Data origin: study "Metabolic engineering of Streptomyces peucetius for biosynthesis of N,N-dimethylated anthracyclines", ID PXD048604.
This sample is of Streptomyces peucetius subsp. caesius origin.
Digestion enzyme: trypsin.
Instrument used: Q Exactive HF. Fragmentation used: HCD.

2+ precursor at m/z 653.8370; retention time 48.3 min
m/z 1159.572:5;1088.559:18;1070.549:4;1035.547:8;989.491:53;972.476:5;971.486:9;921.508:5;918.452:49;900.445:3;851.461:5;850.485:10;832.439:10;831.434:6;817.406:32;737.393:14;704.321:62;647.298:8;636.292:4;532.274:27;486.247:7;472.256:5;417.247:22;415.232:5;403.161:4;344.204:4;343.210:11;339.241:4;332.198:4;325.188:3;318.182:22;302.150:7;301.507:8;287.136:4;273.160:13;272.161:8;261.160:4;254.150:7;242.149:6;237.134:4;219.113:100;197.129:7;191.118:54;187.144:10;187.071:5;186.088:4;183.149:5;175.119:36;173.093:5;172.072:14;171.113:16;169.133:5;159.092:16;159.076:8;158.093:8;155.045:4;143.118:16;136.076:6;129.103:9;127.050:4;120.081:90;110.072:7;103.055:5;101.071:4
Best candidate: FAVATLGDDLER
ID confidence: 99%
Lower-ranked matches: n/a
Molecular formula: C57H91N15O20; Theoretical neutral mass: 1305.6565 Da; Cleavages seen: 9 of 11; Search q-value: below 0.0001; Protein: Thioesterase family protein (OGH68_27430, A0ABY6ICU6); Location: 148-159; Measured neutral mass: 1305.659 Da; Stretches of unproven order: F1-A2, L10-E11
Identified fragments:
m/z 1159.572:5 none;1088.559:18 y10;1070.549:4 y10-18;1035.547:8 none;989.491:53 y9;972.476:5 none;971.486:9 y9-18;921.508:5 none;918.452:49 y8;900.445:3 y8-18;851.461:5 none;850.485:10 none;832.439:10 none;831.434:6 none;817.406:32 y7;737.393:14 none;704.321:62 y6;647.298:8 y5;636.292:4 none;532.274:27 y4;486.247:7 y9-18(2+);472.256:5 b5-18;417.247:22 y3;415.232:5 none;403.161:4 none;344.204:4 none;343.210:11 none;339.241:4 none;332.198:4 none;325.188:3 none;318.182:22 b3;302.150:7 none;301.507:8 none;287.136:4 y2-17;273.160:13 none;272.161:8 VAT internal;261.160:4 none;254.150:7 VAT-18 internal;242.149:6 AVA internal;237.134:4 none;219.113:100 b2;197.129:7 none;191.118:54 a2;187.144:10 none;187.071:5 none;186.088:4 none;183.149:5 none;175.119:36 y1;173.093:5 AT internal;172.072:14 none;171.113:16 AV internal;169.133:5 none;159.092:16 none;159.076:8 none;158.093:8 y1-17;155.045:4 none;143.118:16 AV-28 internal;136.076:6 none;129.103:9 none;127.050:4 none;120.081:90 immonium F;110.072:7 none;103.055:5 none;101.071:4 none